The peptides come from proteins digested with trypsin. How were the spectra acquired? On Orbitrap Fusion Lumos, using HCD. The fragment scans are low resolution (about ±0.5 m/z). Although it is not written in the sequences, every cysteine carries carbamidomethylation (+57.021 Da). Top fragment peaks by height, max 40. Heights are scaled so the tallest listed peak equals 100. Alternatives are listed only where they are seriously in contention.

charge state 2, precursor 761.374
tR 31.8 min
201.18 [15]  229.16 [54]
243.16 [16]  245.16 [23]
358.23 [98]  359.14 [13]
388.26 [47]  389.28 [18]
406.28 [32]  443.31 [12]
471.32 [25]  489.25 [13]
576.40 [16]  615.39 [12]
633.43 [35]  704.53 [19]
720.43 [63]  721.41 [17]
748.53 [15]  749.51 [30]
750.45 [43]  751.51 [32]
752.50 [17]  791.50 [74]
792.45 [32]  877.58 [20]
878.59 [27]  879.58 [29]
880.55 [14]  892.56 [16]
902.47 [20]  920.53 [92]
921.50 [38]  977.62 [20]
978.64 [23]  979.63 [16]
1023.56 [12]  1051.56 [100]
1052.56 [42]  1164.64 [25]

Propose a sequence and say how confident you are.
LDELMEASGGIGTTK
Confidence: very high, 99%
Also possible: none found

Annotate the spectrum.
y4 (406.28) | y6 +GI (576.40) | y7 +G (633.43) | y8 +S (720.43) | y9 +A (791.50) | y10 +E (920.53) | y11 +M (1051.56) | y12 +L (1164.64) | b2 +LD (229.16) | b3 +E (358.23) | b4 +L (471.32) | y4-H2O (388.26) | y7-H2O (615.39) | y10-H2O (902.47) | a2 (201.18) | a4 (443.31) | b3 13C (359.14) | y8 13C (721.41) | y9 13C (792.45) | y10 13C (921.50) | y11 13C (1052.56)